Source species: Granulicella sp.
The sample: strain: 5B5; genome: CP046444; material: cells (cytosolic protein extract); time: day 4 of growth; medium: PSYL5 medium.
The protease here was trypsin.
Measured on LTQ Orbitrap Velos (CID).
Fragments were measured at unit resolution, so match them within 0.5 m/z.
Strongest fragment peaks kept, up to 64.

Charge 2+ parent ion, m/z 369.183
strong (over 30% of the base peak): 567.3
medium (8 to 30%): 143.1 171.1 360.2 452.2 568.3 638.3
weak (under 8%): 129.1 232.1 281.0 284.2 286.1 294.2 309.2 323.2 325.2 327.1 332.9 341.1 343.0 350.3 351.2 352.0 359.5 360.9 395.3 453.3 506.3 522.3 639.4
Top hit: VADGYGR (0.99)
Mods: none
Annotated peaks: 232.1: y2 | 395.3: y3 | 452.2: y4 | 567.3: y5 | 638.3: y6 | 171.1: b2 | 286.1: b3 | 343.0: b4 | 506.3: b5 | 325.2: b4-H2O | 143.1: a2 | 360.2: parent-H2O^2+ | 453.3: y4 isotope | 568.3: y5 isotope | 639.4: y6 isotope